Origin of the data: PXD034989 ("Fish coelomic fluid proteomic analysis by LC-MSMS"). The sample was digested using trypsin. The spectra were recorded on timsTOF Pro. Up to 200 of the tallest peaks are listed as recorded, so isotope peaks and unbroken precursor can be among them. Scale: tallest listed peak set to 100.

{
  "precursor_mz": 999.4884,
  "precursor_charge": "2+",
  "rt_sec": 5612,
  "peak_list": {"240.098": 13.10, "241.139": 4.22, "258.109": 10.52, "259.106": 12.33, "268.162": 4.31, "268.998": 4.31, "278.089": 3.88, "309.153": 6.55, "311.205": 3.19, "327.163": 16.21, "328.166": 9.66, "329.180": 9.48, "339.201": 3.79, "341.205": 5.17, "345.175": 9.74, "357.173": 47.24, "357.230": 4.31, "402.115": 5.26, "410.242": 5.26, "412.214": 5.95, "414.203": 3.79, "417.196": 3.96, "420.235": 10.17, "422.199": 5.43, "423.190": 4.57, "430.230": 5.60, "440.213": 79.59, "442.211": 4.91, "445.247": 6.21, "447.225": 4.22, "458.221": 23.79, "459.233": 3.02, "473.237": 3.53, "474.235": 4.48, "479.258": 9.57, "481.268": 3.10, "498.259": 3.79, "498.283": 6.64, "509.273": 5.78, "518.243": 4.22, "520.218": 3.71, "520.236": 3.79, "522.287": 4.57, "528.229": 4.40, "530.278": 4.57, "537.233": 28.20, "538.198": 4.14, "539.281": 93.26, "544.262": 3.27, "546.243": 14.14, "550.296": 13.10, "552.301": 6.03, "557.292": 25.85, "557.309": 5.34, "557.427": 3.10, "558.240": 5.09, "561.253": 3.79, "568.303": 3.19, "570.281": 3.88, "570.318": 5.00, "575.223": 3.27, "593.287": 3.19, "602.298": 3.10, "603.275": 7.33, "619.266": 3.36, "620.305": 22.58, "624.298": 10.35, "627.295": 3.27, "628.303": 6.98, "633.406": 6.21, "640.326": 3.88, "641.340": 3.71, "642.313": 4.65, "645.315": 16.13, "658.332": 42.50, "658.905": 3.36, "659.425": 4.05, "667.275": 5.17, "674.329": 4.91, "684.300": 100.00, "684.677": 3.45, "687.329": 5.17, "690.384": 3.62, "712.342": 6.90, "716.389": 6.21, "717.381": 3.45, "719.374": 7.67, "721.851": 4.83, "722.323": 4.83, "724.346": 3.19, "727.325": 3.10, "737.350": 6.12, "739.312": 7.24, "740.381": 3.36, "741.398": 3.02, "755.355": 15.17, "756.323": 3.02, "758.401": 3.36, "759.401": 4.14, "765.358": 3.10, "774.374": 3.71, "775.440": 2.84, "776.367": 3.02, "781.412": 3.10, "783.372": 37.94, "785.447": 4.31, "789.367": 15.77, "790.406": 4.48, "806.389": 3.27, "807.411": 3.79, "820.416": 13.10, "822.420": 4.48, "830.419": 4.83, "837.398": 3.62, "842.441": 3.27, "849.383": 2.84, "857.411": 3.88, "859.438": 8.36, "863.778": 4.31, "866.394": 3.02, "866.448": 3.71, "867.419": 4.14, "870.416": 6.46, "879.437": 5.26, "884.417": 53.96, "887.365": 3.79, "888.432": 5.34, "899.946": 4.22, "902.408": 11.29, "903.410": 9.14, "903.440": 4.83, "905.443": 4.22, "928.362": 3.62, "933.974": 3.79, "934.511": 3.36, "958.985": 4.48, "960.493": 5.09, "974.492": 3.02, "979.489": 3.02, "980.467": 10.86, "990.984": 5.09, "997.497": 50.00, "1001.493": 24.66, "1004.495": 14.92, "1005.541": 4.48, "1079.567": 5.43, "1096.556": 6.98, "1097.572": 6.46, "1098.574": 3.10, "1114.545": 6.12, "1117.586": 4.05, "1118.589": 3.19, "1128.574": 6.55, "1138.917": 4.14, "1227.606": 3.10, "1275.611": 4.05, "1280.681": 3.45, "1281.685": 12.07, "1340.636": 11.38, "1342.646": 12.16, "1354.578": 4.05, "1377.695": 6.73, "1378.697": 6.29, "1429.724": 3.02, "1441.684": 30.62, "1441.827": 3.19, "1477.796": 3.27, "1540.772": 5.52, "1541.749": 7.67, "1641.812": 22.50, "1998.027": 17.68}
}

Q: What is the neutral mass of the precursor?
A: 1996.962 Da, obtained as 2 × (m/z − 1.00728).

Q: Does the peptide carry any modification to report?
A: Yes: acetylation on the N-terminus and oxidation on M17.

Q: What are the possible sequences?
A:
1. (ac)-ASGVTVTDEVITVFNEM(ox)K	near certain

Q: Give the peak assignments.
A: 423.190 y3; 537.233 y4; 684.300 y5; 783.372 y6; 884.417 y7; 997.497 y8; 1096.556 y9; 1340.636 y11; 1441.684 y12; 1540.772 y13; 1641.812 y14; 258.109 b3; 357.173 b4; 458.221 b5; 557.292 b6; 658.332 b7; 902.408 b9; 1001.493 b10; 1114.545 b11; 473.237 y4-CH4SO; 620.305 y5-CH4SO; 667.275 y5-NH3; 719.374 y6-CH4SO; 765.358 y6-H2O; 820.416 y7-CH4SO; 866.394 y7-H2O; 979.489 y8-H2O; 980.467 y8-NH3; 1377.695 y12-CH4SO; 712.342 y12-H2O(2+); 933.974 y17-H2O(2+); 240.098 b3-H2O; 440.213 b5-H2O; 539.281 b6-H2O; 640.326 b7-H2O; 755.355 b8-H2O; 329.180 a4; 430.230 a5; 990.984 precursor-NH3(2+); 345.175 internal-SGVT; 417.196 internal-TVTD; 538.198 internal-FNEM(ox); 903.410 b9 iso1; 1378.697 y12-CH4SO iso1

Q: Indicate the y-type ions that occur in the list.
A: y3, y4, y5, y6, y7, y8, y9, y11, y12, y13 and y14.

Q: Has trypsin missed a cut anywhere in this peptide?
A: The peptide contains none.